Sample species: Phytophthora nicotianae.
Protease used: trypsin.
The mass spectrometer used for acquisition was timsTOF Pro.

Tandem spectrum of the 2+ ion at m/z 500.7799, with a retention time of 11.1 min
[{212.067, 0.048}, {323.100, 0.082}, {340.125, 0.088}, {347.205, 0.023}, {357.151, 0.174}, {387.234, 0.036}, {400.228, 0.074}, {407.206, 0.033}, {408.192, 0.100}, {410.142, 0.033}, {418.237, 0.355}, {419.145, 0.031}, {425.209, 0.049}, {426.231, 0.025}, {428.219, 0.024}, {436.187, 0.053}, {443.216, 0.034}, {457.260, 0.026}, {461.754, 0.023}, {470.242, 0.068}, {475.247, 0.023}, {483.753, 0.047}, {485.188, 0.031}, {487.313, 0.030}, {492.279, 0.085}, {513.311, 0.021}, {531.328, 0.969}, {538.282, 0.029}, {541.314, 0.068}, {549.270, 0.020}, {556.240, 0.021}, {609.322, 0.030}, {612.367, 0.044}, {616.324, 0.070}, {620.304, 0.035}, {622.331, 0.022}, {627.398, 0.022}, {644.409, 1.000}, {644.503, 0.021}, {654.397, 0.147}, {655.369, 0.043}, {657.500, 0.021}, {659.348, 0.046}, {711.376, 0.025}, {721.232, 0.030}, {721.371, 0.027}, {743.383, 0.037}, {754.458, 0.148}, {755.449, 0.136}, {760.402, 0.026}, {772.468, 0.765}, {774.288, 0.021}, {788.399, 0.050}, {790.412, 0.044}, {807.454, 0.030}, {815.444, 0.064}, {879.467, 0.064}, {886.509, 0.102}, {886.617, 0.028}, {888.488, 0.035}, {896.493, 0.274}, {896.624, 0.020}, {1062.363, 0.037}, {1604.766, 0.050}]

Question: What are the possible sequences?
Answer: NNQILATAR, probability 99%

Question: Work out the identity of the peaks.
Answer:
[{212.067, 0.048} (b2-NH3), {323.100, 0.082} (?), {340.125, 0.088} (b3-NH3), {347.205, 0.023} (y3), {357.151, 0.174} (b3), {387.234, 0.036} (?), {400.228, 0.074} (y4-H2O), {407.206, 0.033} (?), {408.192, 0.100} (?), {410.142, 0.033} (?), {418.237, 0.355} (y4), {419.145, 0.031} (?), {425.209, 0.049} (?), {426.231, 0.025} (?), {428.219, 0.024} (?), {436.187, 0.053} (?), {443.216, 0.034} (?), {457.260, 0.026} (?), {461.754, 0.023} (?), {470.242, 0.068} (b4), {475.247, 0.023} (?), {483.753, 0.047} (?), {485.188, 0.031} (?), {487.313, 0.030} (?), {492.279, 0.085} (?), {513.311, 0.021} (y5-H2O), {531.328, 0.969} (y5), {538.282, 0.029} (?), {541.314, 0.068} (?), {549.270, 0.020} (?), {556.240, 0.021} (?), {609.322, 0.030} (?), {612.367, 0.044} (?), {616.324, 0.070} (?), {620.304, 0.035} (?), {622.331, 0.022} (?), {627.398, 0.022} (?), {644.409, 1.000} (y6), {644.503, 0.021} (?), {654.397, 0.147} (?), {655.369, 0.043} (?), {657.500, 0.021} (?), {659.348, 0.046} (?), {711.376, 0.025} (?), {721.232, 0.030} (?), {721.371, 0.027} (?), {743.383, 0.037} (?), {754.458, 0.148} (y7-H2O), {755.449, 0.136} (y7-NH3), {760.402, 0.026} (?), {772.468, 0.765} (y7), {774.288, 0.021} (?), {788.399, 0.050} (?), {790.412, 0.044} (?), {807.454, 0.030} (?), {815.444, 0.064} (?), {879.467, 0.064} (?), {886.509, 0.102} (y8), {886.617, 0.028} (?), {888.488, 0.035} (?), {896.493, 0.274} (?), {896.624, 0.020} (?), {1062.363, 0.037} (?), {1604.766, 0.050} (?)]